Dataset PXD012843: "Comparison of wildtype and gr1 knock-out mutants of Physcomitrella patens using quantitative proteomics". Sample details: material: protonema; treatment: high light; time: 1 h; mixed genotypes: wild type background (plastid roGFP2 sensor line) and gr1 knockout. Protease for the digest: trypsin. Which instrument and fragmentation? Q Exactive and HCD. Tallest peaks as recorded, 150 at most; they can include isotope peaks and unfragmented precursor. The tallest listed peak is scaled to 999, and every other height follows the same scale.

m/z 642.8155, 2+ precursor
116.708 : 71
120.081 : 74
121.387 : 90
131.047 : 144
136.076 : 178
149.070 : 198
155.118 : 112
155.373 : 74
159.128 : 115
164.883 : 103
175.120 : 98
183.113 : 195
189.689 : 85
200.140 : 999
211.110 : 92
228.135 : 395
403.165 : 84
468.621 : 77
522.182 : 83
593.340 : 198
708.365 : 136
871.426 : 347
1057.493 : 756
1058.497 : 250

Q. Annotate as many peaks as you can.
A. a2 at 200.140; y9 at 1057.493; b2 at 228.135; y7 at 871.426; y9 isotope at 1058.497; y5 at 593.340; imm(Y) at 136.076; y6 at 708.365; y1 at 175.120; b2-NH3 at 211.110; imm(F) at 120.081

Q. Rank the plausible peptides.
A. {"NLGEYDTVAFR": "99%"}

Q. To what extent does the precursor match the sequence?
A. Theoretical m/z 642.8146; mass error +1.4 ppm.

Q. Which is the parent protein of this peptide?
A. NADH dehydrogenase [ubiquinone] 1 alpha subcomplex subunit 11 (LOC112283319, A0A2K1KF23), residues 16 to 26.

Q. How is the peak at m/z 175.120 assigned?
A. At m/z 175.120 the ion is y1, which denotes the last residue (R), charge 1+.